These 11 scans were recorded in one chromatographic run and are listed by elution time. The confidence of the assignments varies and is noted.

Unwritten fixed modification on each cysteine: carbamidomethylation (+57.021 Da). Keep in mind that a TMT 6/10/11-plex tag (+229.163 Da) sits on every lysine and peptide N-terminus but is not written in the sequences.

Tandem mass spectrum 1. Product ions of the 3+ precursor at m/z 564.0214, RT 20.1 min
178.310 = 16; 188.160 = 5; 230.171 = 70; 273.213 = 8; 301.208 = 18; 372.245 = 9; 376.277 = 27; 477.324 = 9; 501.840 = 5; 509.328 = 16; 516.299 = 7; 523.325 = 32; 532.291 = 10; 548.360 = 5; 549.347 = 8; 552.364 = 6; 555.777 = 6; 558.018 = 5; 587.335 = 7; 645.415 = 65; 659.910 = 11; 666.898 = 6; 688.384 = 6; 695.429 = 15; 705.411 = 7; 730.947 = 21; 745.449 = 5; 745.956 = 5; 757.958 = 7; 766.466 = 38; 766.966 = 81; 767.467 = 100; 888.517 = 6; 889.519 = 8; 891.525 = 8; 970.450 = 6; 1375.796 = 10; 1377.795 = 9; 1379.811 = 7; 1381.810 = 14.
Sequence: AAGSATKPATK
P(correct): 99%
Competing matches: -
Modifications: only the fixed ones
Mass error: +1.8 ppm
Interpreted peaks:
178.310 = 16 <none>; 188.160 = 5 <none>; 230.171 = 70 <tag ion>; 273.213 = 8 <a1+>; 301.208 = 18 <b1+>; 372.245 = 9 <b2+>; 376.277 = 27 <y1+>; 477.324 = 9 <y2+>; 501.840 = 5 <y5++>; 509.328 = 16 <none>; 516.299 = 7 <b4+>; 523.325 = 32 <b7++>; 532.291 = 10 <none>; 548.360 = 5 <y3+>; 549.347 = 8 <none>; 552.364 = 6 <y6++>; 555.777 = 6 <none>; 558.018 = 5 <precursor-H2O+++>; 587.335 = 7 <b5+>; 645.415 = 65 <y4+>; 659.910 = 11 <y9++>; 666.898 = 6 <none>; 688.384 = 6 <b6+>; 695.429 = 15 <y10++>; 705.411 = 7 <none>; 730.947 = 21 <none>; 745.449 = 5 <none>; 745.956 = 5 <none>; 757.958 = 7 <none>; 766.466 = 38 <none>; 766.966 = 81 <none>; 767.467 = 100 <none>; 888.517 = 6 <none>; 889.519 = 8 <none>; 891.525 = 8 <none>; 970.450 = 6 <none>; 1375.796 = 10 <none>; 1377.795 = 9 <none>; 1379.811 = 7 <none>; 1381.810 = 14 <none>.

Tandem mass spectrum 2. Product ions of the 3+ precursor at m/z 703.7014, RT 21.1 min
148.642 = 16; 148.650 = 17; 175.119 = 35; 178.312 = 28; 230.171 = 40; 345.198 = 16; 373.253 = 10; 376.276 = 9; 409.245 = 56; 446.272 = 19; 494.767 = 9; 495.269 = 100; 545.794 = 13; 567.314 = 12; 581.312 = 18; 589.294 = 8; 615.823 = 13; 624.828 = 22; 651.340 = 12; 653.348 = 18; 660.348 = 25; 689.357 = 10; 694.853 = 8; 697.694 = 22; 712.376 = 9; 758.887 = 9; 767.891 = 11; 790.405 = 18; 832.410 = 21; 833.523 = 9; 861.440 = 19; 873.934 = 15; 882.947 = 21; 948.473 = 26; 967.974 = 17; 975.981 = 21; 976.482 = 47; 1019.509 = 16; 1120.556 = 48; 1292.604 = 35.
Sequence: DKDGDTASASQETVAR
P(correct): 99%
Competing matches: -
Modifications: only the fixed ones
Mass error: +3.4 ppm
Interpreted peaks:
148.642 = 16 <none>; 148.650 = 17 <none>; 175.119 = 35 <y1+>; 178.312 = 28 <none>; 230.171 = 40 <tag ion>; 345.198 = 16 <b1+>; 373.253 = 10 <none>; 376.276 = 9 <none>; 409.245 = 56 <b3++>; 446.272 = 19 <y4+>; 494.767 = 9 <none>; 495.269 = 100 <b5++>; 545.794 = 13 <b6++>; 567.314 = 12 <none>; 581.312 = 18 <b7++>; 589.294 = 8 <none>; 615.823 = 13 <b8-H2O++>; 624.828 = 22 <b8++>; 651.340 = 12 <b9-H2O++>; 653.348 = 18 <none>; 660.348 = 25 <b9++>; 689.357 = 10 <none>; 694.853 = 8 <b10-H2O++>; 697.694 = 22 <precursor-H2O+++>; 712.376 = 9 <none>; 758.887 = 9 <b11-H2O++>; 767.891 = 11 <b11++>; 790.405 = 18 <y7+>; 832.410 = 21 <b12++>; 833.523 = 9 <none>; 861.440 = 19 <y8+>; 873.934 = 15 <b13-H2O++>; 882.947 = 21 <b13++>; 948.473 = 26 <y9+>; 967.974 = 17 <none>; 975.981 = 21 <none>; 976.482 = 47 <none>; 1019.509 = 16 <y10+>; 1120.556 = 48 <y11+>; 1292.604 = 35 <y13+>.

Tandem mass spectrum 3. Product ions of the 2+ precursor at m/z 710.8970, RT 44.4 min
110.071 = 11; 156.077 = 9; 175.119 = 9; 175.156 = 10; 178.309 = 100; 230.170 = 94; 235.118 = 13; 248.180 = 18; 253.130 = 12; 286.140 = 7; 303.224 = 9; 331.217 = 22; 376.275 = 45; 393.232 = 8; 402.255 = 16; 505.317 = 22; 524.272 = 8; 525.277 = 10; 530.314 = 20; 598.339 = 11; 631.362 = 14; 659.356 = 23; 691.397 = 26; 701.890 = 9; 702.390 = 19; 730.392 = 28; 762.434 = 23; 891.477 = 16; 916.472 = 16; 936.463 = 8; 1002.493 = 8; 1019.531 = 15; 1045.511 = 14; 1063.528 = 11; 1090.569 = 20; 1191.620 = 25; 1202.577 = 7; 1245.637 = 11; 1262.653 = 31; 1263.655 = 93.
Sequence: TAQEAWEK
P(correct): 99%
Competing matches: -
Modifications: only the fixed ones
Mass error: +2.2 ppm
Interpreted peaks:
110.071 = 11 <none>; 156.077 = 9 <none>; 175.119 = 9 <none>; 175.156 = 10 <none>; 178.309 = 100 <none>; 230.170 = 94 <tag ion>; 235.118 = 13 <none>; 248.180 = 18 <none>; 253.130 = 12 <none>; 286.140 = 7 <none>; 303.224 = 9 <a1+>; 331.217 = 22 <b1+>; 376.275 = 45 <y1+>; 393.232 = 8 <none>; 402.255 = 16 <b2+>; 505.317 = 22 <y2+>; 524.272 = 8 <none>; 525.277 = 10 <none>; 530.314 = 20 <b3+>; 598.339 = 11 <none>; 631.362 = 14 <a4+>; 659.356 = 23 <b4+>; 691.397 = 26 <y3+>; 701.890 = 9 <precursor-H2O++>; 702.390 = 19 <none>; 730.392 = 28 <b5+>; 762.434 = 23 <y4+>; 891.477 = 16 <y5+>; 916.472 = 16 <b6+>; 936.463 = 8 <none>; 1002.493 = 8 <none>; 1019.531 = 15 <y6+>; 1045.511 = 14 <b7+>; 1063.528 = 11 <none>; 1090.569 = 20 <y7+>; 1191.620 = 25 <none>; 1202.577 = 7 <none>; 1245.637 = 11 <none>; 1262.653 = 31 <none>; 1263.655 = 93 <none>.

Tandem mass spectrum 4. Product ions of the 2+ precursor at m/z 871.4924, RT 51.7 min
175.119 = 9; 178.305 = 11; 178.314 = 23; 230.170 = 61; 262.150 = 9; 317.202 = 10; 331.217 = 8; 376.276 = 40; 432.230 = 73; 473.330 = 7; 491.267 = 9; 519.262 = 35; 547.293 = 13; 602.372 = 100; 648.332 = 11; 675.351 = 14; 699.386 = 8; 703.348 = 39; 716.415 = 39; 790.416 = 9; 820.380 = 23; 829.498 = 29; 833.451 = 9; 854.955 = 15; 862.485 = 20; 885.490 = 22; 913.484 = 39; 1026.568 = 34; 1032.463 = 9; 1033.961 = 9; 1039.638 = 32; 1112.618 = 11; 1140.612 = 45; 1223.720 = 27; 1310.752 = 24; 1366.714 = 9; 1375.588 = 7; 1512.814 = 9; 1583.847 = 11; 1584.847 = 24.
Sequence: SDSPSPILNPEK
P(correct): 99%
Competing matches: -
Modifications: only the fixed ones
Mass error: +2.2 ppm
Interpreted peaks:
175.119 = 9 <none>; 178.305 = 11 <none>; 178.314 = 23 <none>; 230.170 = 61 <tag ion>; 262.150 = 9 <none>; 317.202 = 10 <b1+>; 331.217 = 8 <none>; 376.276 = 40 <y1+>; 432.230 = 73 <b2+>; 473.330 = 7 <none>; 491.267 = 9 <a3+>; 519.262 = 35 <b3+>; 547.293 = 13 <none>; 602.372 = 100 <y3+>; 648.332 = 11 <none>; 675.351 = 14 <a5+>; 699.386 = 8 <y4-NH3+>; 703.348 = 39 <b5+>; 716.415 = 39 <y4+>; 790.416 = 9 <none>; 820.380 = 23 <none>; 829.498 = 29 <y5+>; 833.451 = 9 <none>; 854.955 = 15 <none>; 862.485 = 20 <precursor-H2O++>; 885.490 = 22 <a7+>; 913.484 = 39 <b7+>; 1026.568 = 34 <b8+>; 1032.463 = 9 <none>; 1033.961 = 9 <none>; 1039.638 = 32 <y7+>; 1112.618 = 11 <a9+>; 1140.612 = 45 <b9+>; 1223.720 = 27 <y9+>; 1310.752 = 24 <y10+>; 1366.714 = 9 <b11+>; 1375.588 = 7 <none>; 1512.814 = 9 <none>; 1583.847 = 11 <none>; 1584.847 = 24 <none>.

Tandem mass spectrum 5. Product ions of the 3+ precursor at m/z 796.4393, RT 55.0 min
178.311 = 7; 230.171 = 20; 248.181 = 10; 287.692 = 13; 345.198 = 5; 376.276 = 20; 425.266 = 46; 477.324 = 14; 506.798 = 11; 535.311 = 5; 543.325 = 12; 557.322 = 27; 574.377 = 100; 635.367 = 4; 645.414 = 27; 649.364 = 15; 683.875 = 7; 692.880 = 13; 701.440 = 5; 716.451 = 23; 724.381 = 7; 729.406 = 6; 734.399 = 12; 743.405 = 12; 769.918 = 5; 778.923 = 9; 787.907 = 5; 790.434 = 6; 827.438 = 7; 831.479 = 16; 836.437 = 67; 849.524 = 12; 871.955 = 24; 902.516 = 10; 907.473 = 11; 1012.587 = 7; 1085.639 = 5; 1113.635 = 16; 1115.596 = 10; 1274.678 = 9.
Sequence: FKDYTPSSTADAAPTK
P(correct): 99%
Competing matches: -
Modifications: only the fixed ones
Mass error: -1.2 ppm
Interpreted peaks:
178.311 = 7 <none>; 230.171 = 20 <tag ion>; 248.181 = 10 <none>; 287.692 = 13 <y3++>; 345.198 = 5 <none>; 376.276 = 20 <y1+>; 425.266 = 46 <b3++>; 477.324 = 14 <y2+>; 506.798 = 11 <b4++>; 535.311 = 5 <none>; 543.325 = 12 <none>; 557.322 = 27 <b5++>; 574.377 = 100 <y3+>; 635.367 = 4 <none>; 645.414 = 27 <y4+>; 649.364 = 15 <b7++>; 683.875 = 7 <b8-H2O++>; 692.880 = 13 <b8++>; 701.440 = 5 <none>; 716.451 = 23 <y5+>; 724.381 = 7 <none>; 729.406 = 6 <none>; 734.399 = 12 <b9-H2O++>; 743.405 = 12 <b9++>; 769.918 = 5 <b10-H2O++>; 778.923 = 9 <b10++>; 787.907 = 5 <none>; 790.434 = 6 <precursor-H2O+++>; 827.438 = 7 <b11-H2O++>; 831.479 = 16 <y6+>; 836.437 = 67 <b11++>; 849.524 = 12 <b3+>; 871.955 = 24 <b12++>; 902.516 = 10 <y7+>; 907.473 = 11 <b13++>; 1012.587 = 7 <b4+>; 1085.639 = 5 <a5+>; 1113.635 = 16 <b5+>; 1115.596 = 10 <none>; 1274.678 = 9 <y11+>.

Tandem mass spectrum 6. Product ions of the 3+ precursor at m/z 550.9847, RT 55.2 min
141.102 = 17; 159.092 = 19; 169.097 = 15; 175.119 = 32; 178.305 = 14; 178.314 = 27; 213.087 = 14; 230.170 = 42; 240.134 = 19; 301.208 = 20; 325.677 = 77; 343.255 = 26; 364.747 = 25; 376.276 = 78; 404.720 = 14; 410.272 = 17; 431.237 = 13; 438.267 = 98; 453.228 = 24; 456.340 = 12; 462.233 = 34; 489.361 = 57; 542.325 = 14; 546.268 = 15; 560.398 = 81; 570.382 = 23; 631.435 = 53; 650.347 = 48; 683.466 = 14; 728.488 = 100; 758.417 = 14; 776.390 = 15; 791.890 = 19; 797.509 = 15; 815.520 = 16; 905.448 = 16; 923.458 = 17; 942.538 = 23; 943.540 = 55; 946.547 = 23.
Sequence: AHPDWSPAAIK
P(correct): 99%
Competing matches: -
Modifications: only the fixed ones
Mass error: +1.7 ppm
Interpreted peaks:
141.102 = 17 <PA-CO internal>; 159.092 = 19 <W immonium>; 169.097 = 15 <PA internal>; 175.119 = 32 <none>; 178.305 = 14 <none>; 178.314 = 27 <none>; 213.087 = 14 <PD internal>; 230.170 = 42 <tag ion>; 240.134 = 19 <PAA internal>; 301.208 = 20 <b1+>; 325.677 = 77 <b4++>; 343.255 = 26 <none>; 364.747 = 25 <y5++>; 376.276 = 78 <y1+>; 404.720 = 14 <none>; 410.272 = 17 <a2+>; 431.237 = 13 <none>; 438.267 = 98 <b2+>; 453.228 = 24 <b6-H2O++>; 456.340 = 12 <none>; 462.233 = 34 <b6++>; 489.361 = 57 <y2+>; 542.325 = 14 <none>; 546.268 = 15 <none>; 560.398 = 81 <y3+>; 570.382 = 23 <none>; 631.435 = 53 <y4+>; 650.347 = 48 <b4+>; 683.466 = 14 <none>; 728.488 = 100 <y5+>; 758.417 = 14 <none>; 776.390 = 15 <none>; 791.890 = 19 <none>; 797.509 = 15 <y6-H2O+>; 815.520 = 16 <y6+>; 905.448 = 16 <b6-H2O+>; 923.458 = 17 <b6+>; 942.538 = 23 <none>; 943.540 = 55 <none>; 946.547 = 23 <none>.

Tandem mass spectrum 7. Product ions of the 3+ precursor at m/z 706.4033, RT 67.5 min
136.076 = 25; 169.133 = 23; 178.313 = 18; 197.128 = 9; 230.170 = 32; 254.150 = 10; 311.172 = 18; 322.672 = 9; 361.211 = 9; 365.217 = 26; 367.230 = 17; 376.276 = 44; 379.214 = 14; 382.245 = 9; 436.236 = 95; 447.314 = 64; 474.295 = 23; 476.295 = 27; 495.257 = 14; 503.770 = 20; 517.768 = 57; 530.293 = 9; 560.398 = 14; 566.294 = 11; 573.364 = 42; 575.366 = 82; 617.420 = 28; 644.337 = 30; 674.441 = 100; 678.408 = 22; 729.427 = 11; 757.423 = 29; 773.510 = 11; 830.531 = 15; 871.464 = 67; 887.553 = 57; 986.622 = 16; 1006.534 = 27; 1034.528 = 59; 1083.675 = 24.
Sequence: HYGGINYPVGGVGGIAK
P(correct): 99%
Competing matches: -
Modifications: only the fixed ones
Mass error: +2.2 ppm
Interpreted peaks:
136.076 = 25 <Y immonium>; 169.133 = 23 <PV-CO internal>; 178.313 = 18 <none>; 197.128 = 9 <PV internal>; 230.170 = 32 <tag ion>; 254.150 = 10 <PVG internal>; 311.172 = 18 <PVGG internal>; 322.672 = 9 <b4++>; 361.211 = 9 <none>; 365.217 = 26 <none>; 367.230 = 17 <b1+>; 376.276 = 44 <y1+>; 379.214 = 14 <b5++>; 382.245 = 9 <none>; 436.236 = 95 <b6++>; 447.314 = 64 <y2+>; 474.295 = 23 <none>; 476.295 = 27 <none>; 495.257 = 14 <none>; 503.770 = 20 <none>; 517.768 = 57 <b7++>; 530.293 = 9 <b2+>; 560.398 = 14 <y3+>; 566.294 = 11 <b8++>; 573.364 = 42 <none>; 575.366 = 82 <none>; 617.420 = 28 <y4+>; 644.337 = 30 <b4+>; 674.441 = 100 <y5+>; 678.408 = 22 <none>; 729.427 = 11 <a5+>; 757.423 = 29 <b5+>; 773.510 = 11 <y6+>; 830.531 = 15 <y7+>; 871.464 = 67 <b6+>; 887.553 = 57 <y8+>; 986.622 = 16 <y9+>; 1006.534 = 27 <a7+>; 1034.528 = 59 <b7+>; 1083.675 = 24 <y10+>.

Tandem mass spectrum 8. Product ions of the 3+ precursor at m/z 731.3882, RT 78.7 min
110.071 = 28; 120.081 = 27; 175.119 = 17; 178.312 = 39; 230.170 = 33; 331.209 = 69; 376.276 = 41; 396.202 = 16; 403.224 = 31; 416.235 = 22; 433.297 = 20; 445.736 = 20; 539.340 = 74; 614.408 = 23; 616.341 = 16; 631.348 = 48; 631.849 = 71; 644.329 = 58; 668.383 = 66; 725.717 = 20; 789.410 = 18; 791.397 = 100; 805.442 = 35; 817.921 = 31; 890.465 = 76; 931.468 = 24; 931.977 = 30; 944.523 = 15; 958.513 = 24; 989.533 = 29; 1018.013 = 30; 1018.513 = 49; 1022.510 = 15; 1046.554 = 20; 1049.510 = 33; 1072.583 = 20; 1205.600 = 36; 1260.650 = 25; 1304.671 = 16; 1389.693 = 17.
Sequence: AKVEEMDWEGIDGVR
P(correct): 90%
Competing matches: -
Modifications: only the fixed ones
Mass error: +3.6 ppm
Interpreted peaks:
110.071 = 28 <none>; 120.081 = 27 <none>; 175.119 = 17 <y1+>; 178.312 = 39 <none>; 230.170 = 33 <tag ion>; 331.209 = 69 <y3+>; 376.276 = 41 <none>; 396.202 = 16 <none>; 403.224 = 31 <none>; 416.235 = 22 <none>; 433.297 = 20 <none>; 445.736 = 20 <none>; 539.340 = 74 <none>; 614.408 = 23 <none>; 616.341 = 16 <y6+>; 631.348 = 48 <b7++>; 631.849 = 71 <b7++ M+1>; 644.329 = 58 <none>; 668.383 = 66 <none>; 725.717 = 20 <precursor-NH3+++>; 789.410 = 18 <none>; 791.397 = 100 <none>; 805.442 = 35 <none>; 817.921 = 31 <none>; 890.465 = 76 <none>; 931.468 = 24 <y8+>; 931.977 = 30 <none>; 944.523 = 15 <none>; 958.513 = 24 <none>; 989.533 = 29 <none>; 1018.013 = 30 <none>; 1018.513 = 49 <none>; 1022.510 = 15 <none>; 1046.554 = 20 <none>; 1049.510 = 33 <none>; 1072.583 = 20 <none>; 1205.600 = 36 <none>; 1260.650 = 25 <none>; 1304.671 = 16 <none>; 1389.693 = 17 <none>.
Probable co-eluting peptide: LTGITGGDQVAAAM[+15.9949]GIYGPR [z=3] - b4+ at 614.408; b8+ at 944.523; y10+ at 1022.510; b9+ at 1072.583

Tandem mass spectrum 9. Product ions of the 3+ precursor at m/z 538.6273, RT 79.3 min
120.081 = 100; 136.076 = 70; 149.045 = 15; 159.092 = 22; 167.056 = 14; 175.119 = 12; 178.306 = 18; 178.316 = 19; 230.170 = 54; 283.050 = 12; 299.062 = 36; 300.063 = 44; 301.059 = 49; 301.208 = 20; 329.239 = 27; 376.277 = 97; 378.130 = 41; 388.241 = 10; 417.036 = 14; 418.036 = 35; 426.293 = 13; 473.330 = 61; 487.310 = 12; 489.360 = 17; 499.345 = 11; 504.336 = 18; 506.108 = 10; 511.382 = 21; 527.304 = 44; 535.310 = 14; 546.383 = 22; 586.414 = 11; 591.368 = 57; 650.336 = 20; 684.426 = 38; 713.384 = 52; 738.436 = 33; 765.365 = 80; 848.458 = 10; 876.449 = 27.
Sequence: APEWYFSQK
P(correct): 90%
Competing matches: -
Modifications: only the fixed ones
Mass error: -3.4 ppm
Interpreted peaks:
120.081 = 100 <F immonium>; 136.076 = 70 <Y immonium>; 149.045 = 15 <none>; 159.092 = 22 <W immonium>; 167.056 = 14 <none>; 175.119 = 12 <none>; 178.306 = 18 <none>; 178.316 = 19 <none>; 230.170 = 54 <tag ion>; 283.050 = 12 <none>; 299.062 = 36 <none>; 300.063 = 44 <none>; 301.059 = 49 <none>; 301.208 = 20 <b1+>; 329.239 = 27 <none>; 376.277 = 97 <y1+>; 378.130 = 41 <none>; 388.241 = 10 <none>; 417.036 = 14 <none>; 418.036 = 35 <none>; 426.293 = 13 <none>; 473.330 = 61 <none>; 487.310 = 12 <y2-NH3+>; 489.360 = 17 <none>; 499.345 = 11 <none>; 504.336 = 18 <y2+>; 506.108 = 10 <none>; 511.382 = 21 <none>; 527.304 = 44 <b3+>; 535.310 = 14 <none>; 546.383 = 22 <none>; 586.414 = 11 <none>; 591.368 = 57 <y3+>; 650.336 = 20 <none>; 684.426 = 38 <none>; 713.384 = 52 <b4+>; 738.436 = 33 <y4+>; 765.365 = 80 <none>; 848.458 = 10 <a5+>; 876.449 = 27 <b5+>.

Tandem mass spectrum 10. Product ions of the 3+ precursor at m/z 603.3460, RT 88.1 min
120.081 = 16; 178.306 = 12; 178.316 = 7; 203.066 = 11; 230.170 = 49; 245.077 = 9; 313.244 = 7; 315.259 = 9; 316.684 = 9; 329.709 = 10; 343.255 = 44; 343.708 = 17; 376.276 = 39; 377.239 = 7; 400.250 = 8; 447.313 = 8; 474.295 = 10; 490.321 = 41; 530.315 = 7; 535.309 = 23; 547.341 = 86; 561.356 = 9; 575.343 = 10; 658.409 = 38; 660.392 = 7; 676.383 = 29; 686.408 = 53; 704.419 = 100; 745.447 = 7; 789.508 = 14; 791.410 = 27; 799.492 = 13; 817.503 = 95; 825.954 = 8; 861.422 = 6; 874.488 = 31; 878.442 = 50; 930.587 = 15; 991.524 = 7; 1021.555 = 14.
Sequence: LPYTLLSDEGNK
P(correct): 99%
Competing matches: -
Modifications: only the fixed ones
Mass error: +1.6 ppm
Interpreted peaks:
120.081 = 16 <none>; 178.306 = 12 <none>; 178.316 = 7 <none>; 203.066 = 11 <SD internal>; 230.170 = 49 <tag ion>; 245.077 = 9 <DE internal>; 313.244 = 7 <none>; 315.259 = 9 <a1+>; 316.684 = 9 <none>; 329.709 = 10 <none>; 343.255 = 44 <b1+>; 343.708 = 17 <none>; 376.276 = 39 <y1+>; 377.239 = 7 <none>; 400.250 = 8 <none>; 447.313 = 8 <none>; 474.295 = 10 <none>; 490.321 = 41 <y2+>; 530.315 = 7 <y3-NH3+>; 535.309 = 23 <none>; 547.341 = 86 <y3+>; 561.356 = 9 <none>; 575.343 = 10 <none>; 658.409 = 38 <none>; 660.392 = 7 <none>; 676.383 = 29 <y4+>; 686.408 = 53 <b4-H2O+>; 704.419 = 100 <b4+>; 745.447 = 7 <none>; 789.508 = 14 <a5+>; 791.410 = 27 <y5+>; 799.492 = 13 <b5-H2O+>; 817.503 = 95 <b5+>; 825.954 = 8 <none>; 861.422 = 6 <y6-NH3+>; 874.488 = 31 <none>; 878.442 = 50 <y6+>; 930.587 = 15 <b6+>; 991.524 = 7 <y7+>; 1021.555 = 14 <none>.

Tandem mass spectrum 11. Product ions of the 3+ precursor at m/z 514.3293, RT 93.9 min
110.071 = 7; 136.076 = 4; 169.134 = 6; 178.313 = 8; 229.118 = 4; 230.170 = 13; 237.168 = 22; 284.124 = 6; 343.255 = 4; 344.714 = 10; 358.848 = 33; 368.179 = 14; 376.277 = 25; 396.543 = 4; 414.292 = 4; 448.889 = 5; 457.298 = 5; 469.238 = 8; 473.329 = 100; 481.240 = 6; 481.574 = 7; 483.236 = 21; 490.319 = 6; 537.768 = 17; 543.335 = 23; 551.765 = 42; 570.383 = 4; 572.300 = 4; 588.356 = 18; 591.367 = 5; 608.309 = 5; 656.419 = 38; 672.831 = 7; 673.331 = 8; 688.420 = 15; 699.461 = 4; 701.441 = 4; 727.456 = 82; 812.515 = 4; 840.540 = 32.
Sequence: LAELALIDPK
P(correct): 50%
Competing matches: LAELALLDPK, 50%
Mass alone cannot separate the I and L versions.
Interpreted peaks under the best match:
110.071 = 7 <none>; 136.076 = 4 <none>; 169.134 = 6 <none>; 178.313 = 8 <none>; 229.118 = 4 <ID internal>; 230.170 = 13 <tag ion>; 237.168 = 22 <y2++>; 284.124 = 6 <none>; 343.255 = 4 <b1+>; 344.714 = 10 <none>; 358.848 = 33 <none>; 368.179 = 14 <none>; 376.277 = 25 <y1+>; 396.543 = 4 <none>; 414.292 = 4 <b2+>; 448.889 = 5 <none>; 457.298 = 5 <none>; 469.238 = 8 <none>; 473.329 = 100 <y2+>; 481.240 = 6 <none>; 481.574 = 7 <none>; 483.236 = 21 <none>; 490.319 = 6 <none>; 537.768 = 17 <none>; 543.335 = 23 <b3+>; 551.765 = 42 <none>; 570.383 = 4 <none>; 572.300 = 4 <none>; 588.356 = 18 <y3+>; 591.367 = 5 <none>; 608.309 = 5 <none>; 656.419 = 38 <b4+>; 672.831 = 7 <none>; 673.331 = 8 <none>; 688.420 = 15 <none>; 699.461 = 4 <a5+>; 701.441 = 4 <y4+>; 727.456 = 82 <b5+>; 812.515 = 4 <none>; 840.540 = 32 <b6+>.

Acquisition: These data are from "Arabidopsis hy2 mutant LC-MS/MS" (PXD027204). The sample under study is from Arabidopsis thaliana. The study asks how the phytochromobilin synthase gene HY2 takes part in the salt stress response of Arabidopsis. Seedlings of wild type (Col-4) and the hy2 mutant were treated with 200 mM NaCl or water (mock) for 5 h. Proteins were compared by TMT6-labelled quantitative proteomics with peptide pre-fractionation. Conditions of this sample: strain: Col-4; material: seedlings; genotype: wild type; medium: half-strength Murashige and Skoog, 1% sucrose, agar; fraction: 5. Digestion: trypsin. Instrument and fragmentation method: Orbitrap Fusion Lumos, HCD.